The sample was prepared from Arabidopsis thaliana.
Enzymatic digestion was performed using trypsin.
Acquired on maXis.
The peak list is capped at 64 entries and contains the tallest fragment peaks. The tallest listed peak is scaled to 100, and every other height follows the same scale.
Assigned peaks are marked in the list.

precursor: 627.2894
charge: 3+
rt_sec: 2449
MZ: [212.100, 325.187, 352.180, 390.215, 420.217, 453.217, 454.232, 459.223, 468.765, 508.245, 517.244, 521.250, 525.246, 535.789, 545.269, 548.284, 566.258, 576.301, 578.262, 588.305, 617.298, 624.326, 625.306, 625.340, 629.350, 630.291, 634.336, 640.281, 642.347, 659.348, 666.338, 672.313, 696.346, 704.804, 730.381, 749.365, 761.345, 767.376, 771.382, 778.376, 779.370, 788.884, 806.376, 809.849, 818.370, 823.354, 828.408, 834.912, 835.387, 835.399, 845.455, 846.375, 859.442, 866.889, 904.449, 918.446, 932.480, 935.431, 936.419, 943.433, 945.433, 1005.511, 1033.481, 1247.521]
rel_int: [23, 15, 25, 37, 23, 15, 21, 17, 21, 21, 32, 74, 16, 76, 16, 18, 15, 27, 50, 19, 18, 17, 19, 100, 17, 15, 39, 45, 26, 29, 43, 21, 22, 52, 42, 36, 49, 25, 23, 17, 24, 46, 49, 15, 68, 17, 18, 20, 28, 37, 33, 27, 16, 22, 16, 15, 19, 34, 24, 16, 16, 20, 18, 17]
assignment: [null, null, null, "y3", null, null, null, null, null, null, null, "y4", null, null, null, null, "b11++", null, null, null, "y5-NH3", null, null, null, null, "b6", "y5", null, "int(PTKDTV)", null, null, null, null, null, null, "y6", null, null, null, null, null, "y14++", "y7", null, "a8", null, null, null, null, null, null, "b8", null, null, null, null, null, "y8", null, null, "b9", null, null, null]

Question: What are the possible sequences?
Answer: DGMPTKDTVEGDLMSQR, probability 0.99

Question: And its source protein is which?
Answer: ABC transporter F family member 3 (ABCF3, Q8H0V6), residues 283 to 299 (other genes whose proteins hold it: 2).

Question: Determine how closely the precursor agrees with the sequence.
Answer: From the calculated m/z, 627.2890, an error of +0.6 ppm follows.